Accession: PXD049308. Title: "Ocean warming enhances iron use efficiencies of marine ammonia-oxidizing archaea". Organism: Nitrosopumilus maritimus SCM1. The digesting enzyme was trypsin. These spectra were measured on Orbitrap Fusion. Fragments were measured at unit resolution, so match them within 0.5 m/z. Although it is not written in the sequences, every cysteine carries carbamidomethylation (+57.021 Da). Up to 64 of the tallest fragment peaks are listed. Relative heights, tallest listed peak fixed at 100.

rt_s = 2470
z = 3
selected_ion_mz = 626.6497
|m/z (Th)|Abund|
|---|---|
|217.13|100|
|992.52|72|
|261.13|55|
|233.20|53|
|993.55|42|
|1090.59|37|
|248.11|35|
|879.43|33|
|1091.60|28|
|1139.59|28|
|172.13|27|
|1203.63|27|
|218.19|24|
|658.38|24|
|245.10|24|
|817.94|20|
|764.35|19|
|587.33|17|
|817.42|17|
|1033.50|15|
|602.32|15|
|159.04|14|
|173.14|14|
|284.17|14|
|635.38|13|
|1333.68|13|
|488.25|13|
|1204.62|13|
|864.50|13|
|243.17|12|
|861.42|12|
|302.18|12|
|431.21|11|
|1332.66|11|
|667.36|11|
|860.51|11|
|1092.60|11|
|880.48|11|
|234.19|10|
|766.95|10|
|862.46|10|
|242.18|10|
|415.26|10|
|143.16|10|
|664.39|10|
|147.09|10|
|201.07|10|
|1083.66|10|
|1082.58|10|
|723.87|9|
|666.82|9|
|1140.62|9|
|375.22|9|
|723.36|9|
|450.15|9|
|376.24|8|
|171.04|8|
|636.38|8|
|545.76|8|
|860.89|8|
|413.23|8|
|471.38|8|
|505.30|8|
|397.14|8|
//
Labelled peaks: {"147.09": "y1", "217.13": "a2", "245.10": "b2", "248.11": "y2", "415.26": "b4-H2O", "450.15": "y4", "587.33": "y5", "658.38": "y6", "666.82": "y12^2", "723.36": "y13^2", "766.95": "y14^2", "817.42": "y15^2", "1033.50": "y9", "1090.59": "y10", "1091.60": "y10 13C", "1203.63": "y11", "1204.62": "y11 13C", "1332.66": "y12"}
Sequence: MITSIELGDFLAHSDTK
Est. probability: 0.99
Formula: C82H132N20O28S
Theoretical neutral mass: 1876.9241 Da
Mass error: +1.7 ppm
Matched intensity: 35%
Bond coverage: 12 of 16
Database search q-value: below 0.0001
Species: Nitrosopumilus maritimus
Residues whose order the peaks leave open: M1-I2, D9-L11, S14-D15